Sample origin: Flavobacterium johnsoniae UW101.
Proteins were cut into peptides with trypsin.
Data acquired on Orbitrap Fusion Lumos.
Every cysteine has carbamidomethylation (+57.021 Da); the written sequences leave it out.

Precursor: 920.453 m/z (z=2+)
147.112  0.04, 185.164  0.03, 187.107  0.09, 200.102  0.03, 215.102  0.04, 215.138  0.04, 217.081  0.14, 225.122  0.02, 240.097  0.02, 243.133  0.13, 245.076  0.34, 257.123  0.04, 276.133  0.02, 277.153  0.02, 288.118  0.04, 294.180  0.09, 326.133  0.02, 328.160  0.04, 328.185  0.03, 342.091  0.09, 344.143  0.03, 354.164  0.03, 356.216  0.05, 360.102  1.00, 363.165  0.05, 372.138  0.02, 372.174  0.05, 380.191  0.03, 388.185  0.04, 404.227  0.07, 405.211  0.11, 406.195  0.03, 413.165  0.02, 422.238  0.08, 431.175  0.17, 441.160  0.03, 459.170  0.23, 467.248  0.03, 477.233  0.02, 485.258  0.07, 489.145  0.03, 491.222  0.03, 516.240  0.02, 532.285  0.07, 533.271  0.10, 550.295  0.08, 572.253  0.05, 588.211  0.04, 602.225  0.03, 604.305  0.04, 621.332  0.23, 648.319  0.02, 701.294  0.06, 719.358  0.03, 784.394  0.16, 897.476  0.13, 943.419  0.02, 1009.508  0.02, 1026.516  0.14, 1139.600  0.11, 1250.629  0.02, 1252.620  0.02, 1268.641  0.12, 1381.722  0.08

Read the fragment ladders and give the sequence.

The 2+ precursor ion, m/z 920.453, has neutral mass 1838.891 Da.

y series, C-terminal residue first, counted from water plus a proton (19.018):
y1 147.112: +128.094 = K
y2 294.180: +147.068 = F
y3 422.238: +128.058 = Q
y4 550.295: +128.057 = Q
y5 621.332: +71.037 = A
y6 784.394: +163.062 = Y
y7 897.476: +113.082 = L/I
y8 1026.516: +129.040 = E
y9 1139.600: +113.084 = L/I
y10 1268.641: +129.041 = E
y11 1381.722: +113.081 = L/I
Mass difference, last y ion to MH+: 458.18 = an open gap

Beginning at a proton (1.007), read the b ions from the N-terminus:
b2 245.076: +244.069 = a gap that may be D + E, or M(+15.99) + P (this step gives no order)
b3 360.102: +115.026 = D
b4 459.170: +99.068 = V
b5 572.253: +113.083 = L/I
b6 701.294: +129.041 = E
b8 943.419: +242.125 = a gap that may be E + L/I, or K + N (this step gives no order)

Sequence with mass gaps: <244.069>DVLELELYAQQFK. L stands for leucine or isoleucine, which have the same mass.

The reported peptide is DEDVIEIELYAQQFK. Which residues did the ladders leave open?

The gap of 244.069 is DE, calculated 244.070.
The peptide's calculated mass is 1838.894 Da.

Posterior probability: 90%
Assigned peaks: 147.112 y1, 187.107 internal DV-28, 200.102 internal AQ, 215.102 internal DV, 215.138 internal IE-28, 217.081 a2, 225.122 internal IE-18, 243.133 internal IE, 245.076 b2, 257.123 internal QQ, 276.133 internal QF, 277.153 y2-17, 294.180 y2, 326.133 internal EDV-18, 328.160 internal AQQ, 328.185 internal DVI, 342.091 b3-18, 344.143 internal EDV, 354.164 internal EIE-18, 356.216 internal IEI, 360.102 b3, 363.165 internal YAQ, 372.174 internal EIE, 388.185 internal ELY-18, 404.227 y3-18, 405.211 y3-17, 406.195 internal ELY, 422.238 y3, 431.175 a4, 441.160 b4-18, 459.170 b4, 477.233 internal ELYA, 485.258 internal IEIE, 491.222 internal YAQQ, 532.285 y4-18, 533.271 y4-17, 550.295 y4, 572.253 b5, 604.305 y5-17, 621.332 y5, 701.294 b6, 784.394 y6, 897.476 y7, 943.419 b8, 1026.516 y8, 1139.600 y9, 1250.629 y10-18, 1268.641 y10, 1381.722 y11